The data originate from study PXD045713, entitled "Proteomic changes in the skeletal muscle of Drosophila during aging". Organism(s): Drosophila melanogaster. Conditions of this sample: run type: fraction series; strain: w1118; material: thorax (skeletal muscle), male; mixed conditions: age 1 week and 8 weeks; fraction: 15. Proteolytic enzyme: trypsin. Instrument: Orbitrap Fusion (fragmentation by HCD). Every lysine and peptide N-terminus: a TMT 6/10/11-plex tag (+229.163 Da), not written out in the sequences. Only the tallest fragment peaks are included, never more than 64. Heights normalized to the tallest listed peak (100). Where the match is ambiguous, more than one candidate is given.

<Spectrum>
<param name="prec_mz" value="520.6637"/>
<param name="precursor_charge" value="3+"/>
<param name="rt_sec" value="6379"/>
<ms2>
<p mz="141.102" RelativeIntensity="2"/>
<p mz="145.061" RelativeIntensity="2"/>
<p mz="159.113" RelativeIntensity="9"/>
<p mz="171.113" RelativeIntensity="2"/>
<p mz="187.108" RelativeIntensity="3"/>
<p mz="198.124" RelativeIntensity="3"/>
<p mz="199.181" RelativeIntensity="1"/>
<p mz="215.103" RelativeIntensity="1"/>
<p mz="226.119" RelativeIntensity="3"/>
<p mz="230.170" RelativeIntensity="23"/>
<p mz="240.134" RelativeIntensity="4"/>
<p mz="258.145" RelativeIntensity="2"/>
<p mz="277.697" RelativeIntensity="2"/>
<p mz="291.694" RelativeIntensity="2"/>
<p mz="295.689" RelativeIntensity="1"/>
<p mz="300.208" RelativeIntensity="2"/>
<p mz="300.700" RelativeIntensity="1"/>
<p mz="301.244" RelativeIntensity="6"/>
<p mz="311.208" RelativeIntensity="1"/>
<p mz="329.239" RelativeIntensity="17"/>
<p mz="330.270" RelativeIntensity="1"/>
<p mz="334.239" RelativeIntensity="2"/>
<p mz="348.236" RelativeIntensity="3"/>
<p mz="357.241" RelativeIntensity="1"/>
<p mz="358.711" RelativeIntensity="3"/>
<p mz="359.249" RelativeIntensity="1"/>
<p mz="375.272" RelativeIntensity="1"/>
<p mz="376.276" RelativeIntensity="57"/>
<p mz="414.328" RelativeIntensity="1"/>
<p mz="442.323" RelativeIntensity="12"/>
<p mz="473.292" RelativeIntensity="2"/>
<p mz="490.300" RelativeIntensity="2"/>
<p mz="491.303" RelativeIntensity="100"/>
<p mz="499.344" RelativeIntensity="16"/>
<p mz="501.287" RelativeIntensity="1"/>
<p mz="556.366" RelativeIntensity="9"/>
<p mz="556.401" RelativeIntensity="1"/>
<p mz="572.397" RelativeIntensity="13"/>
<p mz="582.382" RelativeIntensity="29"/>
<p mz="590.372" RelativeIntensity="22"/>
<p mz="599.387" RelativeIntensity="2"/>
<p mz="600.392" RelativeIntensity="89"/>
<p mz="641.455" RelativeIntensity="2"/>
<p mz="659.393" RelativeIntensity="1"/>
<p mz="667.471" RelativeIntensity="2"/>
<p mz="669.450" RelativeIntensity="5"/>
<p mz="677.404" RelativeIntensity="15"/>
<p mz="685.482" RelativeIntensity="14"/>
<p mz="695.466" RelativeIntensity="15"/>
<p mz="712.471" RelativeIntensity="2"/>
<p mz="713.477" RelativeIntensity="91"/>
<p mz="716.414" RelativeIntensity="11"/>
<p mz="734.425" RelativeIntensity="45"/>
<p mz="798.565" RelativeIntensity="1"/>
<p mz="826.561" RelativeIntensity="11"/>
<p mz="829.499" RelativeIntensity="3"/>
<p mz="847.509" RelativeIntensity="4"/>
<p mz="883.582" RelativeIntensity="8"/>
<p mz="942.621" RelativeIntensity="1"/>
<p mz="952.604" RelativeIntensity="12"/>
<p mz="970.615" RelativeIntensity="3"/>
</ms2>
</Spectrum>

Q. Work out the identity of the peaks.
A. internal GS at 145.06, internal SV-CO at 159.11, internal IG at 171.11, internal SV at 187.11, internal VD at 215.10, tag ion at 230.17, internal LGS-H2O at 240.13, internal LGS at 258.15, y3 2+ at 295.69, a1 at 301.24, b1 at 329.24, y5-H2O 2+ at 358.71, y1-NH3 at 359.25, y1 at 376.28, a2 at 414.33, b2 at 442.32, y2-H2O at 473.29, y2 at 491.30, b3 at 499.34, a4 at 572.40, b4-H2O at 582.38, y3 at 590.37, b4 at 600.39, y4-H2O at 659.39, y4 at 677.40, a5 at 685.48, b5-H2O at 695.47, b5 at 713.48, y5-H2O at 716.41, y5 at 734.43, a6 at 798.57, b6 at 826.56, y6-H2O at 829.50, y6 at 847.51, b7 at 883.58, a8 at 942.62, b8-H2O at 952.60, b8 at 970.62

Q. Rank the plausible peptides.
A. VIGTLLGSVDK
Confidence: very high, 99%

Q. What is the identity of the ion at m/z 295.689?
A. m/z 295.689, ion y3 2+, the last 3 residues (VDK), charge 2+.

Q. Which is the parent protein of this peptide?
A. Eukaryotic translation initiation factor 3 subunit F-1 (eIF3f1, Q9VN50), residues 32 to 42.

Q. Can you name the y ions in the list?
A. y1, y2, y3, y4, y5 and y6.

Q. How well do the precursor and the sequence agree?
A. Expected m/z 520.6639; deviation -0.5 ppm.